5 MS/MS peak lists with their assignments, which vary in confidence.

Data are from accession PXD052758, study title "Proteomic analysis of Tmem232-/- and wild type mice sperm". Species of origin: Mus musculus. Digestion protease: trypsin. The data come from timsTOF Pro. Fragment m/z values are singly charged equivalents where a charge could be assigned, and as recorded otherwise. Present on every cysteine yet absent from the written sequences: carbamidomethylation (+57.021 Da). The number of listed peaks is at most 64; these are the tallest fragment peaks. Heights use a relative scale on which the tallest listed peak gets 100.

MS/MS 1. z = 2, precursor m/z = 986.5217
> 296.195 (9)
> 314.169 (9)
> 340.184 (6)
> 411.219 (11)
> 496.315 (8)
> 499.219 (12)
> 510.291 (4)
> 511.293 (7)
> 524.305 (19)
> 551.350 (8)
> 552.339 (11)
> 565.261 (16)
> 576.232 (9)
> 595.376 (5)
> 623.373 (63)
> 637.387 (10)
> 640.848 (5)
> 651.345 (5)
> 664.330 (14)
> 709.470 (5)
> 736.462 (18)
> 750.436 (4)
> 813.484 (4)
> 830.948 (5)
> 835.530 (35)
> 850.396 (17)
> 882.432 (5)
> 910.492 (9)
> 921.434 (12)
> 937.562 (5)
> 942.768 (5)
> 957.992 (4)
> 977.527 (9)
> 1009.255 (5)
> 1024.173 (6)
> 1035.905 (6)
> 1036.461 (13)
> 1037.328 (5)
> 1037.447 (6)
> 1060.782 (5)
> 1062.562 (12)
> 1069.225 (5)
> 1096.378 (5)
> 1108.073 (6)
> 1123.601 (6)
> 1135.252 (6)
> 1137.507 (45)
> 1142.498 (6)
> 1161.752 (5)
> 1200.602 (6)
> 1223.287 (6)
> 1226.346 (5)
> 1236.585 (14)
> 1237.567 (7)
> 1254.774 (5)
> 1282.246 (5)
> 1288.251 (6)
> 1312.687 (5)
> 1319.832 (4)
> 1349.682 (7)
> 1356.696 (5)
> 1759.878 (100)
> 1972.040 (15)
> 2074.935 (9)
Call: VLPLEALVTDAGEVTEMGK
P(correct): 0.99
Modifications: none
Matched intensity: 57%
Bond coverage: 10 of 18
From protein: Stalled ribosome sensor GCN1 (Gcn1, E9PVA8)
Interpreted peaks:
> 296.195 (9) <?>
> 314.169 (9) <int LEA>
> 340.184 (6) <int PLE>
> 411.219 (11) <?>
> 496.315 (8) <?>
> 499.219 (12) <?>
> 510.291 (4) <?>
> 511.293 (7) <?>
> 524.305 (19) <int PLEAL>
> 551.350 (8) <?>
> 552.339 (11) <b5>
> 565.261 (16) <y5>
> 576.232 (9) <?>
> 595.376 (5) <?>
> 623.373 (63) <b6>
> 637.387 (10) <?>
> 640.848 (5) <?>
> 651.345 (5) <?>
> 664.330 (14) <y6>
> 709.470 (5) <?>
> 736.462 (18) <b7>
> 750.436 (4) <?>
> 813.484 (4) <?>
> 830.948 (5) <?>
> 835.530 (35) <b8>
> 850.396 (17) <y8>
> 882.432 (5) <?>
> 910.492 (9) <?>
> 921.434 (12) <y9>
> 937.562 (5) <?>
> 942.768 (5) <?>
> 957.992 (4) <?>
> 977.527 (9) <?>
> 1009.255 (5) <?>
> 1024.173 (6) <?>
> 1035.905 (6) <?>
> 1036.461 (13) <y10>
> 1037.328 (5) <?>
> 1037.447 (6) <?>
> 1060.782 (5) <?>
> 1062.562 (12) <?>
> 1069.225 (5) <?>
> 1096.378 (5) <?>
> 1108.073 (6) <?>
> 1123.601 (6) <?>
> 1135.252 (6) <?>
> 1137.507 (45) <y11>
> 1142.498 (6) <?>
> 1161.752 (5) <?>
> 1200.602 (6) <?>
> 1223.287 (6) <?>
> 1226.346 (5) <?>
> 1236.585 (14) <y12>
> 1237.567 (7) <?>
> 1254.774 (5) <?>
> 1282.246 (5) <?>
> 1288.251 (6) <?>
> 1312.687 (5) <?>
> 1319.832 (4) <?>
> 1349.682 (7) <?>
> 1356.696 (5) <?>
> 1759.878 (100) <y17>
> 1972.040 (15) <p>
> 2074.935 (9) <?>

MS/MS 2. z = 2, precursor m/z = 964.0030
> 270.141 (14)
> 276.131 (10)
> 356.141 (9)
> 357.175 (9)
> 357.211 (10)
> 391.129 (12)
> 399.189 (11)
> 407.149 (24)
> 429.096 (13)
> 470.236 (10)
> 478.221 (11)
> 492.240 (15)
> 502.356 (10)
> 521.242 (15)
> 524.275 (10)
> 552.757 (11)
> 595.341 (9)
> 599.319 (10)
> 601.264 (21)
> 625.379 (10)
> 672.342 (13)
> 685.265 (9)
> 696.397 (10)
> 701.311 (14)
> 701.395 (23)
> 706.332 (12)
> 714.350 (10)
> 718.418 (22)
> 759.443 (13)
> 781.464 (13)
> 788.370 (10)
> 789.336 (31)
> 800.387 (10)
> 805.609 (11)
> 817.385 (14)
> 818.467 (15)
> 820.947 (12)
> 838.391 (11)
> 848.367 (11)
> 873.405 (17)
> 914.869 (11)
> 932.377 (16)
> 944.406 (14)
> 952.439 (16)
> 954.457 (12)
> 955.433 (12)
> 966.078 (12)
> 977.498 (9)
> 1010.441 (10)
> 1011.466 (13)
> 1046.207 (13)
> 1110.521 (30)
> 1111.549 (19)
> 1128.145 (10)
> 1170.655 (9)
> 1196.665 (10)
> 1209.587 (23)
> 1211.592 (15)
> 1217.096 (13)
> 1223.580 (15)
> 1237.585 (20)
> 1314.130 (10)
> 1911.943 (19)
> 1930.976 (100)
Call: TSVLFGLVTGTENQFASR
P(correct): 0.60
Interpreted peaks:
> 270.141 (14) <b3-H2O>
> 276.131 (10) <?>
> 356.141 (9) <?>
> 357.175 (9) <?>
> 357.211 (10) <?>
> 391.129 (12) <?>
> 399.189 (11) <?>
> 407.149 (24) <?>
> 429.096 (13) <?>
> 470.236 (10) <?>
> 478.221 (11) <?>
> 492.240 (15) <?>
> 502.356 (10) <?>
> 521.242 (15) <?>
> 524.275 (10) <?>
> 552.757 (11) <?>
> 595.341 (9) <?>
> 599.319 (10) <?>
> 601.264 (21) <?>
> 625.379 (10) <?>
> 672.342 (13) <?>
> 685.265 (9) <?>
> 696.397 (10) <?>
> 701.311 (14) <?>
> 701.395 (23) <?>
> 706.332 (12) <?>
> 714.350 (10) <?>
> 718.418 (22) <b7>
> 759.443 (13) <?>
> 781.464 (13) <?>
> 788.370 (10) <?>
> 789.336 (31) <?>
> 800.387 (10) <?>
> 805.609 (11) <?>
> 817.385 (14) <?>
> 818.467 (15) <?>
> 820.947 (12) <?>
> 838.391 (11) <?>
> 848.367 (11) <?>
> 873.405 (17) <?>
> 914.869 (11) <?>
> 932.377 (16) <?>
> 944.406 (14) <?>
> 952.439 (16) <y8>
> 954.457 (12) <?>
> 955.433 (12) <?>
> 966.078 (12) <?>
> 977.498 (9) <?>
> 1010.441 (10) <?>
> 1011.466 (13) <?>
> 1046.207 (13) <?>
> 1110.521 (30) <y10>
> 1111.549 (19) <?>
> 1128.145 (10) <?>
> 1170.655 (9) <?>
> 1196.665 (10) <?>
> 1209.587 (23) <y11>
> 1211.592 (15) <?>
> 1217.096 (13) <?>
> 1223.580 (15) <?>
> 1237.585 (20) <?>
> 1314.130 (10) <?>
> 1911.943 (19) <?>
> 1930.976 (100) <?>

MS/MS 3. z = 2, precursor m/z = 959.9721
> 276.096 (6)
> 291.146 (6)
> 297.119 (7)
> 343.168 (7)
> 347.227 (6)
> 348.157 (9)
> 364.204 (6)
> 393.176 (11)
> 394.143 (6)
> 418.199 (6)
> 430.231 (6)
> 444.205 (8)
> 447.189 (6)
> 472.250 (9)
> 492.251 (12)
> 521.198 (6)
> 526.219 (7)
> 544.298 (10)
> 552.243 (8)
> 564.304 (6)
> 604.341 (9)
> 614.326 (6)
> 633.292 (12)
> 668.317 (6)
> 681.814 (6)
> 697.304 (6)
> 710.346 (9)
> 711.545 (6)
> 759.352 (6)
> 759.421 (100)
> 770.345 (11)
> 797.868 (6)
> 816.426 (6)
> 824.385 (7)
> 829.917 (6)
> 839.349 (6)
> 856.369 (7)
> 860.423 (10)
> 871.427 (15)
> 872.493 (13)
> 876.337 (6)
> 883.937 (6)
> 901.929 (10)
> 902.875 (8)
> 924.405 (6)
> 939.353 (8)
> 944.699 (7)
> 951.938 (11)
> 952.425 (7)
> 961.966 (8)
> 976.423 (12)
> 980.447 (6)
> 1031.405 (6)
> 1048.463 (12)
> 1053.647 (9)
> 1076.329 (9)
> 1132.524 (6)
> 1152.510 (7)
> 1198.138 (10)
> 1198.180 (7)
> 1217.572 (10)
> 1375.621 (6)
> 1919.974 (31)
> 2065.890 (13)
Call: VTYGAYDNYIPVSELSK
P(correct): 0.90
Modifications: none
Matched intensity: 26%
Bond coverage: 5 of 16
From protein: Cylicin-2 (Cylc2, A0A571BEE2)
Interpreted peaks:
> 276.096 (6) <?>
> 291.146 (6) <?>
> 297.119 (7) <?>
> 343.168 (7) <?>
> 347.227 (6) <y3>
> 348.157 (9) <?>
> 364.204 (6) <?>
> 393.176 (11) <int TYGA>
> 394.143 (6) <?>
> 418.199 (6) <?>
> 430.231 (6) <?>
> 444.205 (8) <?>
> 447.189 (6) <?>
> 472.250 (9) <?>
> 492.251 (12) <b5>
> 521.198 (6) <?>
> 526.219 (7) <?>
> 544.298 (10) <?>
> 552.243 (8) <?>
> 564.304 (6) <?>
> 604.341 (9) <?>
> 614.326 (6) <?>
> 633.292 (12) <?>
> 668.317 (6) <?>
> 681.814 (6) <?>
> 697.304 (6) <?>
> 710.346 (9) <?>
> 711.545 (6) <?>
> 759.352 (6) <?>
> 759.421 (100) <y7>
> 770.345 (11) <b7>
> 797.868 (6) <?>
> 816.426 (6) <?>
> 824.385 (7) <?>
> 829.917 (6) <?>
> 839.349 (6) <?>
> 856.369 (7) <?>
> 860.423 (10) <?>
> 871.427 (15) <?>
> 872.493 (13) <y8>
> 876.337 (6) <?>
> 883.937 (6) <?>
> 901.929 (10) <y16-NH3++>
> 902.875 (8) <?>
> 924.405 (6) <?>
> 939.353 (8) <?>
> 944.699 (7) <?>
> 951.938 (11) <?>
> 952.425 (7) <?>
> 961.966 (8) <?>
> 976.423 (12) <?>
> 980.447 (6) <?>
> 1031.405 (6) <?>
> 1048.463 (12) <?>
> 1053.647 (9) <?>
> 1076.329 (9) <?>
> 1132.524 (6) <?>
> 1152.510 (7) <?>
> 1198.138 (10) <?>
> 1198.180 (7) <?>
> 1217.572 (10) <?>
> 1375.621 (6) <?>
> 1919.974 (31) <?>
> 2065.890 (13) <?>

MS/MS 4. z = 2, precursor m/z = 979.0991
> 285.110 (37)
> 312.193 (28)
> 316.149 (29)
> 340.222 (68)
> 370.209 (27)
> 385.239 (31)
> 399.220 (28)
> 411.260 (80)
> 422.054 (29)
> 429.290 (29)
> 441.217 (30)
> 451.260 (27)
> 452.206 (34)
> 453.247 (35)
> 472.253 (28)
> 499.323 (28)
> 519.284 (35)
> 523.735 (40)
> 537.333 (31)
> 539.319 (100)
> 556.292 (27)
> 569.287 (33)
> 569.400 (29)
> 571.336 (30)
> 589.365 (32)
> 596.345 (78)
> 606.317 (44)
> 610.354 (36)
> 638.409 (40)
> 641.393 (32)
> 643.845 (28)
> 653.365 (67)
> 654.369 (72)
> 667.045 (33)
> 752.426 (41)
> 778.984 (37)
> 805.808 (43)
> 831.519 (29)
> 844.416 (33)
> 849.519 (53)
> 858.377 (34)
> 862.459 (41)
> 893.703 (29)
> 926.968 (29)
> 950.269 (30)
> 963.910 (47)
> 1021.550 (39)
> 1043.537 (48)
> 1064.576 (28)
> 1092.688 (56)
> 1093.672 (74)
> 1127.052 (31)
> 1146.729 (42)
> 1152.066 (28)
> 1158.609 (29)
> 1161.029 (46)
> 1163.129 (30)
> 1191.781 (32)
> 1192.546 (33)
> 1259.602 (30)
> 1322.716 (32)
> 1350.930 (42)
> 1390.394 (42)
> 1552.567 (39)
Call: ELLRQILRAPLLHQEK
P(correct): 0.60
Interpreted peaks:
> 285.110 (37) <?>
> 312.193 (28) <?>
> 316.149 (29) <?>
> 340.222 (68) <?>
> 370.209 (27) <?>
> 385.239 (31) <?>
> 399.220 (28) <?>
> 411.260 (80) <?>
> 422.054 (29) <?>
> 429.290 (29) <?>
> 441.217 (30) <?>
> 451.260 (27) <?>
> 452.206 (34) <?>
> 453.247 (35) <?>
> 472.253 (28) <?>
> 499.323 (28) <?>
> 519.284 (35) <?>
> 523.735 (40) <?>
> 537.333 (31) <?>
> 539.319 (100) <?>
> 556.292 (27) <?>
> 569.287 (33) <?>
> 569.400 (29) <?>
> 571.336 (30) <?>
> 589.365 (32) <?>
> 596.345 (78) <?>
> 606.317 (44) <?>
> 610.354 (36) <?>
> 638.409 (40) <?>
> 641.393 (32) <?>
> 643.845 (28) <?>
> 653.365 (67) <?>
> 654.369 (72) <y5>
> 667.045 (33) <?>
> 752.426 (41) <?>
> 778.984 (37) <?>
> 805.808 (43) <?>
> 831.519 (29) <?>
> 844.416 (33) <?>
> 849.519 (53) <b7-NH3>
> 858.377 (34) <?>
> 862.459 (41) <?>
> 893.703 (29) <?>
> 926.968 (29) <?>
> 950.269 (30) <?>
> 963.910 (47) <?>
> 1021.550 (39) <?>
> 1043.537 (48) <?>
> 1064.576 (28) <?>
> 1092.688 (56) <?>
> 1093.672 (74) <b9>
> 1127.052 (31) <?>
> 1146.729 (42) <?>
> 1152.066 (28) <?>
> 1158.609 (29) <?>
> 1161.029 (46) <?>
> 1163.129 (30) <?>
> 1191.781 (32) <?>
> 1192.546 (33) <?>
> 1259.602 (30) <?>
> 1322.716 (32) <?>
> 1350.930 (42) <?>
> 1390.394 (42) <?>
> 1552.567 (39) <?>

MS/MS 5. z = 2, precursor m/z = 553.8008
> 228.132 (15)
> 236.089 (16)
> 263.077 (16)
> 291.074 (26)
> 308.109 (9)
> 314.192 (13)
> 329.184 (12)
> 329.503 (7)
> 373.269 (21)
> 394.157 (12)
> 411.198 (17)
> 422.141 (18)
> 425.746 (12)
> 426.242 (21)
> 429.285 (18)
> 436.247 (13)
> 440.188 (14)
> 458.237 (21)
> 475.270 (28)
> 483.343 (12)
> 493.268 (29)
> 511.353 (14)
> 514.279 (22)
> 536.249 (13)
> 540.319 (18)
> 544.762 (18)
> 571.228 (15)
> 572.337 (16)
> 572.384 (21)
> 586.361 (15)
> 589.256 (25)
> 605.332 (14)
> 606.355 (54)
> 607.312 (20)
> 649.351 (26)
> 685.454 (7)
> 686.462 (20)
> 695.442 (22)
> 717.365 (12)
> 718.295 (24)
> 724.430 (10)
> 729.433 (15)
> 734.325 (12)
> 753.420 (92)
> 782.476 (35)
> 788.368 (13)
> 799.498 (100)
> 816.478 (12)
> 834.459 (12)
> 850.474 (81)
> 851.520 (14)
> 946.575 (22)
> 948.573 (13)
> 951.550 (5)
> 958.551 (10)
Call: CFNIAQLIK
P(correct): 0.99
Modifications: only the fixed ones
Matched intensity: 19%
Bond coverage: 5 of 8
From protein: Tetratricopeptide repeat protein 29 (Ttc29, Q80VM3)
Interpreted peaks:
> 228.132 (15) <?>
> 236.089 (16) <?>
> 263.077 (16) <?>
> 291.074 (26) <?>
> 308.109 (9) <b2>
> 314.192 (13) <?>
> 329.184 (12) <?>
> 329.503 (7) <?>
> 373.269 (21) <?>
> 394.157 (12) <a3>
> 411.198 (17) <?>
> 422.141 (18) <?>
> 425.746 (12) <?>
> 426.242 (21) <?>
> 429.285 (18) <?>
> 436.247 (13) <?>
> 440.188 (14) <?>
> 458.237 (21) <?>
> 475.270 (28) <?>
> 483.343 (12) <?>
> 493.268 (29) <?>
> 511.353 (14) <?>
> 514.279 (22) <?>
> 536.249 (13) <?>
> 540.319 (18) <?>
> 544.762 (18) <?>
> 571.228 (15) <?>
> 572.337 (16) <?>
> 572.384 (21) <y5>
> 586.361 (15) <?>
> 589.256 (25) <?>
> 605.332 (14) <?>
> 606.355 (54) <?>
> 607.312 (20) <?>
> 649.351 (26) <?>
> 685.454 (7) <y6>
> 686.462 (20) <?>
> 695.442 (22) <?>
> 717.365 (12) <?>
> 718.295 (24) <?>
> 724.430 (10) <?>
> 729.433 (15) <?>
> 734.325 (12) <b6>
> 753.420 (92) <?>
> 782.476 (35) <y7-NH3>
> 788.368 (13) <?>
> 799.498 (100) <y7>
> 816.478 (12) <?>
> 834.459 (12) <?>
> 850.474 (81) <?>
> 851.520 (14) <?>
> 946.575 (22) <y8>
> 948.573 (13) <?>
> 951.550 (5) <?>
> 958.551 (10) <?>